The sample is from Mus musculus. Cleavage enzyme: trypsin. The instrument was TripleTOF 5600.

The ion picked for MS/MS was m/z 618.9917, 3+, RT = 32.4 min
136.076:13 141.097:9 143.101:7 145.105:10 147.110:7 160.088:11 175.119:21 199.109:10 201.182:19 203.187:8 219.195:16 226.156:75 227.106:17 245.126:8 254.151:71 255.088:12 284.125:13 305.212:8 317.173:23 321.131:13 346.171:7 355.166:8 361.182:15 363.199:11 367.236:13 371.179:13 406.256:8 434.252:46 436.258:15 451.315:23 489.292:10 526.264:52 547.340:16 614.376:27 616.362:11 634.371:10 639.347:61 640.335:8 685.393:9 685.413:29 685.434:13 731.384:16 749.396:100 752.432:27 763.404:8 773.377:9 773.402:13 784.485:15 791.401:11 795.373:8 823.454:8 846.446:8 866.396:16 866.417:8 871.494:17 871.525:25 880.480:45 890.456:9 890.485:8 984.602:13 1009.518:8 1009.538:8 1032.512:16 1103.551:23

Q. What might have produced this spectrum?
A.
1) (itraq8)-ELSDPEGAIIYTSR (prob. 0.99)

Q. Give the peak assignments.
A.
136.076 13 imm Y
141.097 9 ?
143.101 7 ?
145.105 10 ?
147.110 7 ?
160.088 11 ?
175.119 21 y(1)
199.109 10 ?
201.182 19 ?
203.187 8 ?
219.195 16 ?
226.156 75 ?
227.106 17 ?
245.126 8 y(2)-NH3
254.151 71 ?
255.088 12 ?
284.125 13 int PEG
305.212 8 cleaved tag
317.173 23 ?
321.131 13 ?
346.171 7 y(3)-NH3
355.166 8 ?
361.182 15 ?
363.199 11 y(3)
367.236 13 ?
371.179 13 ?
406.256 8 a(1)
434.252 46 b(1)
436.258 15 ?
451.315 23 ?
489.292 10 ?
526.264 52 y(4)
547.340 16 b(2)
614.376 27 ?
616.362 11 b(3)-H2O
634.371 10 b(3)
639.347 61 y(5)
640.335 8 ?
685.393 9 ?
685.413 29 ?
685.434 13 ?
731.384 16 b(4)-H2O
749.396 100 b(4)
752.432 27 y(6)
763.404 8 ?
773.377 9 ?
773.402 13 ?
784.485 15 ?
791.401 11 ?
795.373 8 ?
823.454 8 y(7)
846.446 8 b(5)
866.396 16 ?
866.417 8 ?
871.494 17 ?
871.525 25 ?
880.480 45 y(8)
890.456 9 ?
890.485 8 ?
984.602 13 ?
1009.518 8 ?
1009.538 8 y(9)
1032.512 16 b(7)
1103.551 23 b(8)